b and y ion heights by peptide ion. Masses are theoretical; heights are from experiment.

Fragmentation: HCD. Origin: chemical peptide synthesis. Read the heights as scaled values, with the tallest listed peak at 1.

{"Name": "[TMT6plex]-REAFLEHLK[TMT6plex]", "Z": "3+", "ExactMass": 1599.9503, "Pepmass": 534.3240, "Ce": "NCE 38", "mass_to_charge": [193.639,258.161,293.679,313.713,367.213,376.276,378.234,386.271,423.755,488.277,489.360,556.806,586.351,613.348,626.419,733.419,755.461,846.503,975.546,1112.605], "I": [0.02,0.03,0.04,0.40,0.12,1.00,0.05,0.05,0.16,0.53,0.87,0.40,0.02,0.08,0.33,0.12,0.09,0.07,0.29,0.02], "ion": ["b1^2","b2^2","b3^2","y3^2","b4^2","y1","y4^2","b1","b5^2","b6^2","y2","b7^2","b3","b8^2","y3","b4","y4","b5","b6","b7"]}

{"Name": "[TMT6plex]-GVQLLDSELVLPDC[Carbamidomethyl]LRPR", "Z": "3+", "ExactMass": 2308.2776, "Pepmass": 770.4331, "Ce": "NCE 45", "mass_to_charge": [175.119,271.182,272.172,287.192,351.197,386.260,408.711,457.237,513.779,514.319,541.357,627.403,701.388,740.487,855.514,913.467,942.546,1026.551,1071.588,1125.620,1184.672], "I": [0.38,0.02,0.28,0.16,0.22,0.37,0.03,0.14,0.03,1.00,0.03,0.98,0.18,0.30,0.60,0.17,0.23,0.06,0.45,0.03,0.09], "ion": ["y1","y4^2","y2","b1","y5^2","b2","y6^2","y7^2","y8^2","b3","y4","b4","y5","b5","b6","y7","b7","y8","b8","y9","b9"]}

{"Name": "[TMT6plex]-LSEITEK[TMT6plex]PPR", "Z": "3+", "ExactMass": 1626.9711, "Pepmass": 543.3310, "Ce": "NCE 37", "mass_to_charge": [175.119,272.172,343.254,363.745,369.224,428.266,430.286,478.790,535.332,559.329,599.853,630.384,643.369,672.413,678.911,726.482,773.461,855.525,902.503,956.573,1069.657,1198.699,1285.731], "I": [0.49,0.08,0.30,0.82,0.51,0.03,0.18,0.11,0.39,0.72,0.07,1.00,0.46,0.31,0.07,0.11,0.13,0.07,0.31,0.20,0.05,0.03,0.07], "ion": ["y1","y2","b1","y4^2","y3","y5^2","b2","y6^2","y7^2","b3","y8^2","b7^2","y9^2","b4","b8^2","y4","b5","y5","b6","y6","y7","y8","y9"]}

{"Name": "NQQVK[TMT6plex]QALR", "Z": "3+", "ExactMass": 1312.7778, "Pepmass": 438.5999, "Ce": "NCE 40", "mass_to_charge": [175.119,243.109,288.203,359.240,371.167,422.782,472.316,487.299,536.345], "I": [1.00,0.12,0.13,0.17,0.03,0.39,0.29,0.20,0.18], "ion": ["y1","b2","y2","y3","b3","y5^2","y6^2","y4","y7^2"]}

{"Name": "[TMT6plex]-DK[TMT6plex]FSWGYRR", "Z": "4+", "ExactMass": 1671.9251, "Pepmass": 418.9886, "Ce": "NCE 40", "mass_to_charge": [175.119,276.156,345.197,351.731,369.196,412.712,425.265,443.586,468.781,486.246,494.283,500.278,551.305,561.821,590.332,737.384,824.416], "I": [1.00,0.07,0.47,0.66,0.12,0.10,0.45,0.18,0.53,0.09,0.05,0.11,0.18,0.06,0.09,0.04,0.05], "ion": ["y1","y4^2","b1","b2^2","y5^2","y6^2","b3^2","y8^3","b4^2","y7^2","y3","b8^3","y4","b5^2","b6^2","y5","y6"]}

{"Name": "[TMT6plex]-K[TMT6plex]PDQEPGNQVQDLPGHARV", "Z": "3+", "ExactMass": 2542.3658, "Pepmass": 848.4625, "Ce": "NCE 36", "mass_to_charge": [294.218,318.682,400.258,464.287,528.808,539.305,577.335,587.428,605.845,636.358,662.867,726.896,744.389,749.442,776.430,799.508,840.459,864.469,897.973,927.566,992.527,1056.609,1091.596,1219.654,1390.719,1487.771], "I": [0.13,0.09,1.00,0.13,0.75,0.10,0.14,0.42,0.14,0.82,0.41,0.67,0.22,0.90,0.24,0.28,0.15,0.26,0.41,0.09,0.60,0.47,0.37,0.07,0.09,0.23], "ion": ["b1^2","y6^2","b3^2","b4^2","b5^2","y5","b6^2","b1","b7^2","y6","b8^2","b9^2","y14^2","y7","b10^2","b3","b11^2","y8","b12^2","b4","y9","b5","y10","y11","y13","y14"]}

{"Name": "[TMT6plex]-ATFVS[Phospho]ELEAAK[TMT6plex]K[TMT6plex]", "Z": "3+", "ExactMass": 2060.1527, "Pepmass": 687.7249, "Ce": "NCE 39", "mass_to_charge": [301.207,367.270,376.276,402.255,402.789,438.308,502.829,549.323,559.371,623.892,648.392,733.534,875.608,1004.650,1117.734], "I": [0.50,0.08,1.00,0.36,0.15,0.52,0.15,0.36,0.23,0.10,0.20,0.11,0.12,0.10,0.03], "ion": ["b1","y2^2","y1","b2","y3^2","y4^2","y5^2","b3","y6^2","y7^2","b4","y2","y4","y5","y6"]}